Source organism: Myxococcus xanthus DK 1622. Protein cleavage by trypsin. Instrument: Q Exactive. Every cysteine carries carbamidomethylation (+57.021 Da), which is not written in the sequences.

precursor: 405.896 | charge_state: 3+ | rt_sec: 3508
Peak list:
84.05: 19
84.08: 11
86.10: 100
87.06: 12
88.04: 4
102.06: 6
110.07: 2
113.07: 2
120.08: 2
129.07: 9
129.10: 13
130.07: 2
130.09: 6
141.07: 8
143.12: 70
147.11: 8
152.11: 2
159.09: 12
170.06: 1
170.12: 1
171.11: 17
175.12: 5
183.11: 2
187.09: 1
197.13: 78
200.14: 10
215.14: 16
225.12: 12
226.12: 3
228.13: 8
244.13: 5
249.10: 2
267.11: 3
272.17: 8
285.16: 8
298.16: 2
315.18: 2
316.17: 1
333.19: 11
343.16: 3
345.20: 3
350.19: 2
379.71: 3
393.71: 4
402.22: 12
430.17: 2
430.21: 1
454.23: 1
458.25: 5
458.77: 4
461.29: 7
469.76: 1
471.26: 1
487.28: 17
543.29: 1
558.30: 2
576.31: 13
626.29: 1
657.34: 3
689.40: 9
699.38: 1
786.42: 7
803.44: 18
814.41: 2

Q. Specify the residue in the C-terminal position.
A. The residue is lysine (K).

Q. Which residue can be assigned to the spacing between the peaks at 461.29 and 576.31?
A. Between the peaks lies a gap of 115.02, matching aspartate (D), for which the residue mass is 115.03.

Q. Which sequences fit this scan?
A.
- ELGLNLDKWK (99%)

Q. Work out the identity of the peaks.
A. 86.10: L/I immonium, 143.12: int LG-CO, 84.05: E-H2O immonium, 803.44: y6, 171.11: int LG, 487.28: y8++, 215.14: a2, 576.31: y4, 129.10: y1-H2O, 225.12: b2-H2O, 87.06: N immonium, 402.22: y6++, 159.09: W immonium, 333.19: y2, 84.08: K-NH3 immonium, 200.14: int LN-CO, 689.40: y5, 285.16: int GLN, 147.11: y1, 228.13: int LN, 461.29: y3, 786.42: y6-NH3, 102.06: a1, 130.09: y1-NH3, 244.13: int DK, 458.77: y7++, 88.04: D immonium, 393.71: y6-NH3++, 343.16: int NLD, 345.20: y5++, 315.18: y2-H2O, 558.30: y4-H2O, 543.29: int LDKW, 471.26: int NLDK, 316.17: y2-NH3

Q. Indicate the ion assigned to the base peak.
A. Peak at m/z 86.10, assigned L/I immonium: the immonium ion of leucine or isoleucine.

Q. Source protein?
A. DSBA-like thioredoxin domain protein (MXAN_3206, Q1D7G6), residues 55 to 64.